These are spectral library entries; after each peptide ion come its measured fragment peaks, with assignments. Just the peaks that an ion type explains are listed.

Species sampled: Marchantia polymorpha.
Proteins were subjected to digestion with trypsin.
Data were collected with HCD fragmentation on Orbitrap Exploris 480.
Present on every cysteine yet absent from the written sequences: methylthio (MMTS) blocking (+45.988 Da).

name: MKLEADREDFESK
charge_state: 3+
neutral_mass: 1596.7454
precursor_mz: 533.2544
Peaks
120.08/42 immonium F
129.10/999 y(1)-H2O
130.09/98 y(1)-NH3
147.11/112 y(1)
215.14/45 internal LE-CO
216.13/54 y(2)-H2O
234.14/267 y(2)
243.12/18 b(2)-NH3
243.13/36 internal LE
260.14/51 b(2)
345.18/29 y(3)-H2O
355.22/13 b(3)-H2O
363.19/15 y(3)
373.23/22 b(3)
455.72/17 y(7)++
489.58/23 y(12)+++
489.91/28 y(12)+++ 13C
510.25/50 y(4)
548.75/60 y(9)++
604.26/28 y(10)-H2O++
613.27/102 y(10)++
660.81/38 y(11)-H2O++
669.81/368 y(11)++
724.85/16 y(12)-H2O++
725.35/24 y(12)-H2O++ 13C
733.86/100 y(12)++
910.43/18 y(7)
1096.49/39 y(9)
1208.51/13 y(10)-NH3
1225.53/43 y(10)
1338.62/20 y(11)
Reliability: 0.99

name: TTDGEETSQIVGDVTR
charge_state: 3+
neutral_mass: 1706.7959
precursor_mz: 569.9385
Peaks
129.10/171 internal VG-CO
157.10/73 internal VG
159.08/37 internal GE-CO
175.11/116 a(2)
175.12/159 y(1)
185.09/41 b(2)-H2O
187.07/70 internal GE
203.10/82 b(2)
216.10/74 internal SQ
259.14/72 y(2)-NH3
272.12/69 internal VGD
302.10/54 internal DGE
375.23/278 y(3)
398.24/45 internal QIVG
431.14/45 internal DGEE
435.25/42 y(8)-H2O++
486.18/46 b(5)-H2O
490.26/117 y(4)
504.19/54 b(5)
547.28/999 y(5)
615.22/52 b(6)-H2O
629.32/39 y(6)-NH3
633.23/90 b(6)
646.35/952 y(6)
716.27/56 b(7)-H2O
734.29/55 b(7)
759.43/317 y(7)
803.31/46 b(8)-H2O
870.47/39 y(8)-NH3
887.49/43 y(8)
931.36/60 b(9)-H2O
949.37/74 b(9)
974.53/45 y(9)
Reliability: 0.99

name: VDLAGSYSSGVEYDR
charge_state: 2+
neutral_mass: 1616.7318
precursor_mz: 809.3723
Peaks
129.07/29 internal AG
136.08/85 immonium Y
145.06/28 internal GS
157.13/74 internal LA-CO
175.12/290 y(1)
185.13/79 internal LA
187.11/83 a(2)
201.12/86 internal DL-CO
215.10/325 b(2)
216.10/29 internal AGS
229.12/83 internal DL
242.15/33 internal LAG
251.10/34 internal SY
273.12/28 y(2)-NH3
286.14/43 internal GVE
290.15/46 y(2)
300.16/88 internal DLA
300.19/32 a(3)
328.19/373 b(3)
357.18/63 internal DLAG
399.22/36 b(4)
436.18/27 y(3)-NH3
453.21/119 y(3)
456.24/26 b(5)
525.27/27 b(6)-H2O
582.25/108 y(4)
681.32/30 y(5)
738.34/176 y(6)
825.37/257 y(7)
912.40/575 y(8)
1075.47/416 y(9)
1162.50/335 y(10)
1201.51/78 y(11)-H2O
1219.52/999 y(11)
1272.55/59 y(12)-H2O
1290.56/515 y(12)
1403.64/72 y(13)
1518.68/36 y(14)
Reliability: 0.99

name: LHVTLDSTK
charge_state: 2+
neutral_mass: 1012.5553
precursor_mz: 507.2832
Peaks
129.10/325 y(1)-H2O
130.09/191 y(1)-NH3
147.11/369 y(1)
201.12/95 internal VT
209.14/177 internal HV-CO
215.14/39 internal TL
217.13/78 b(4)-H2O++
223.15/334 a(2)
229.12/35 internal LD
230.15/42 y(2)-H2O
237.13/176 internal HV
248.16/120 y(2)
251.15/999 b(2)
317.18/30 y(3)-H2O
330.17/45 internal TLD
335.19/290 y(3)
350.22/212 b(3)
432.21/34 y(4)-H2O
441.74/45 y(8)-H2O++
450.22/129 y(4)
450.74/614 y(8)++
563.30/103 y(5)
646.34/47 y(6)-H2O
664.35/516 y(6)
679.38/41 b(6)
745.41/79 y(7)-H2O
763.42/808 y(7)
900.48/36 y(8)
Reliability: 0.99